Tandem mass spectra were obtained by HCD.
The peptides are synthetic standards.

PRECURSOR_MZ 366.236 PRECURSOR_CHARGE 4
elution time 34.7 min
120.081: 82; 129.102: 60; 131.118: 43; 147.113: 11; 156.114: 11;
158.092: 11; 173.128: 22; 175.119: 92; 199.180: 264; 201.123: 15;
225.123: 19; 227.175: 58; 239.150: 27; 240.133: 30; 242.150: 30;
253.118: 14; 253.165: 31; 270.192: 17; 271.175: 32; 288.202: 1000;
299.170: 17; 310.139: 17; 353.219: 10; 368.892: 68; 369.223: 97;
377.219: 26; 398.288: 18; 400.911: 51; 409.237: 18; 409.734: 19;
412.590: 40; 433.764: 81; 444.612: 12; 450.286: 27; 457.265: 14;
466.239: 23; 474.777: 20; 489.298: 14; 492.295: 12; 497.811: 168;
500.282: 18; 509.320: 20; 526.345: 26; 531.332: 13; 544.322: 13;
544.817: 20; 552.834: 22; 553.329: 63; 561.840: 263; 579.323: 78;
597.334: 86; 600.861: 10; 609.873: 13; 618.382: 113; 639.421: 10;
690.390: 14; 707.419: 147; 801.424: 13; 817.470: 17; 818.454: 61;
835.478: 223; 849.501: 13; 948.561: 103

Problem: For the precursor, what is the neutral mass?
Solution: Evaluating 4 × (m/z − 1.00728) gives 1460.915 Da.

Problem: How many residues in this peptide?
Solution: The peptide is 12 residues long.

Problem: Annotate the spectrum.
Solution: 288.202 [y2], 199.180 [a2], 561.840 [y9(2+)], 497.811 [y8(2+)], 618.382 [y10(2+)], 175.119 [y1], 597.334 [y5], 433.764 [y7(2+)], 579.323 [y5-18], 553.329 [y9-17(2+)], 227.175 [b2], 412.590 [y10(3+)], 271.175 [y2-17], 242.150 [int(LQ)], 450.286 [y11(3+)], 526.345 [int(QKLR)], 377.219 [y6(2+)], 466.239 [int(RPPD)], 552.834 [y9-18(2+)], 500.282 [y4], 398.288 [int(KLR)], 270.192 [y2-18], 299.170 [y5(2+)], 310.139 [int(PPD)], 489.298 [y8-17(2+)], 609.873 [y10-17(2+)], 158.092 [y1-17]

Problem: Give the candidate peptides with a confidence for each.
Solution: ILLQKLRPPDIR - 0.99